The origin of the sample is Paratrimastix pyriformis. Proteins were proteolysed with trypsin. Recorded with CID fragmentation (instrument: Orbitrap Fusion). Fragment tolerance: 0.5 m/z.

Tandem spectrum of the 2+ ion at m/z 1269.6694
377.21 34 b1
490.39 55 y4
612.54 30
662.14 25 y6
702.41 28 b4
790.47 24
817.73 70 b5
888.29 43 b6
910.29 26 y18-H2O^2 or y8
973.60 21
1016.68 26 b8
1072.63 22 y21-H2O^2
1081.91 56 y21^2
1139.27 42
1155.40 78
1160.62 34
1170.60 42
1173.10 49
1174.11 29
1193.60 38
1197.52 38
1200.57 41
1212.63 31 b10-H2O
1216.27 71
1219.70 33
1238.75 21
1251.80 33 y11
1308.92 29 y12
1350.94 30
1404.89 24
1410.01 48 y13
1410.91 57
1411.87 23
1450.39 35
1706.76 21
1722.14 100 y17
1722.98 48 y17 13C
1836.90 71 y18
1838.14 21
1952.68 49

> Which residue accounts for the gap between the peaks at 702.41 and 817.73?
gap=115.32; residue=aspartate (D); residue mass=115.03

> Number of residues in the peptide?
Residue count: 22.

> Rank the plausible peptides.
[+229.1629]-FPLDDAGAITGLEVTFGDTTLR
Assignment confidence: firm

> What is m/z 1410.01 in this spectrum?
That peak, m/z 1410.01, is y13: the last 13 residues (TGLEVTFGDTTLR), charge 1+.